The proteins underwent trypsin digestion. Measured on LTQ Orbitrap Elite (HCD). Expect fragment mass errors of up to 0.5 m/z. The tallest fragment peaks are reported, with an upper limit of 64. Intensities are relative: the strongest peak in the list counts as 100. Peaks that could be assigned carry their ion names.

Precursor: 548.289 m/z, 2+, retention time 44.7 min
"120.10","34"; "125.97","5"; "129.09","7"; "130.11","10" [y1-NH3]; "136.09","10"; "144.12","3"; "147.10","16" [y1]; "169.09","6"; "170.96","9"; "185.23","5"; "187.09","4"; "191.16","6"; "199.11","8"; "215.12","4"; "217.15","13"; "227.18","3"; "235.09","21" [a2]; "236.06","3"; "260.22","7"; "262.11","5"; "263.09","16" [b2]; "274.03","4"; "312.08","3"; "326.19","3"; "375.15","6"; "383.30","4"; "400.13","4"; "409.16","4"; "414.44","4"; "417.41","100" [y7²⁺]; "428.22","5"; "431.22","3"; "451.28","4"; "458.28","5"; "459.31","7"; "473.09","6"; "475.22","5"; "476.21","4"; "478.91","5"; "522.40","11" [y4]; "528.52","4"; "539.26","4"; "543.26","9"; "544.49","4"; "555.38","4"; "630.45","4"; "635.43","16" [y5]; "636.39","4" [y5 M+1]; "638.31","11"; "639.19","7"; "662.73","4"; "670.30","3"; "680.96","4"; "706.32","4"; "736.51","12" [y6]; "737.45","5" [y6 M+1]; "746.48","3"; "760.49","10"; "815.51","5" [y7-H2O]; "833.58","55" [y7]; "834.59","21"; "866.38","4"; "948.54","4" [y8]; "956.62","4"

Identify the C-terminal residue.
Lysine, i.e. K.

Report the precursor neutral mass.
1094.563 Da, the result of (m/z minus 1.00728) times 2.

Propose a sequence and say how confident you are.
FDPTLFIDK, 99%